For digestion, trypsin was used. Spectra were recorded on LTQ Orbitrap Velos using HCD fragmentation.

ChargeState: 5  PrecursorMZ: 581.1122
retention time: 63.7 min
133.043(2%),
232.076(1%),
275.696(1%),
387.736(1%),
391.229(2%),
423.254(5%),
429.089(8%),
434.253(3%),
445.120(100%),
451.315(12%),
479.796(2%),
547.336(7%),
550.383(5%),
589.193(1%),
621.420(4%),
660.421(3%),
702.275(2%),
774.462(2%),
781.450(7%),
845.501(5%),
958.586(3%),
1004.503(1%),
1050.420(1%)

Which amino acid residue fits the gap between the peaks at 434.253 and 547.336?
The gap amounts to 113.083; the matching residue is leucine or isoleucine (L/I) at residue mass 113.084.

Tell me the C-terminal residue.
Lysine, i.e. K.

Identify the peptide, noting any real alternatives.
[+304.2054]-ELLNALFSNPM[+15.9949]DDNLIC[+57.0215]AVK[+304.2054]
Conf.: very high

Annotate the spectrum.
451.315 -> y1; 550.383 -> y2; 275.696 -> y2^2; 621.420 -> y3; 781.450 -> y4; 391.229 -> y4^2; 434.253 -> b1; 547.336 -> b2; 660.421 -> b3; 774.462 -> b4; 845.501 -> b5; 958.586 -> b6; 589.193 -> int. PM[+15.9949]DDN; 702.275 -> int. PM[+15.9949]DDNL; 133.043 -> imm C(cam)

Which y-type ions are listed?
y1, y2, y3 and y4.

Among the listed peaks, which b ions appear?
b1, b2, b3, b4, b5 and b6.

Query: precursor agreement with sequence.
The error is +0.3 ppm, given a calculated m/z of 581.1120.